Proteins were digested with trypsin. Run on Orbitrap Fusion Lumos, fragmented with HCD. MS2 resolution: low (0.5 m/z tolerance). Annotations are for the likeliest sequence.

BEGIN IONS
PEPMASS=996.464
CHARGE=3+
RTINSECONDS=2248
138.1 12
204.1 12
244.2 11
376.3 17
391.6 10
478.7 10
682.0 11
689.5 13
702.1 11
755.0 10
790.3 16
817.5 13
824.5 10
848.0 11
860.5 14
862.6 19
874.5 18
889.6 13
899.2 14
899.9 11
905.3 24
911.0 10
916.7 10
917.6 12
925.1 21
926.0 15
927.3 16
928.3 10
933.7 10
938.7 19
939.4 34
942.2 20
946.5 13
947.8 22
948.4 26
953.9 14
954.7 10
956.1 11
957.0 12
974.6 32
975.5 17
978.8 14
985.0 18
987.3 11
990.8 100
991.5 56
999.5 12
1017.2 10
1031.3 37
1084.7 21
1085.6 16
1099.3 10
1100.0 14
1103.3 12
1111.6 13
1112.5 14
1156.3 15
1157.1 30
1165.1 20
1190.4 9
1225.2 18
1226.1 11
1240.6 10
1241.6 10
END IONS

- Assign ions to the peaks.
  138.1 = y2++, 244.2 = b2, 376.3 = y3, 478.7 = b8++, 689.5 = y11++, 755.0 = y12++, 790.3 = y6, 848.0 = y14++, 874.5 = b15++, 927.3 = y7, 928.3 = y7 isotope, 938.7 = b16++, 974.6 = b17++, 990.8 = p-H2O+++, 1031.3 = b18++, 1099.3 = b19++, 1103.3 = b9, 1111.6 = y9, 1156.3 = b20++, 1190.4 = b10, 1225.2 = b21++, 1240.6 = y10, 1241.6 = y10 isotope

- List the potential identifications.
  #1 SRWQQGNVFSCSVMHEALHNHYTQK | 0.99

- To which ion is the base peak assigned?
  The peak at m/z 990.8 is assigned to p-H2O+++, which represents the whole peptide after loss of water.

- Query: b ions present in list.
  b2, b8, b9, b10, b15, b16, b17, b18, b19, b20 and b21.

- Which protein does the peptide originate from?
  Immunoglobulin gamma-1 heavy chain (P0DOX5), residues 417 to 441; the same sequence is also encoded elsewhere (other genes: 2).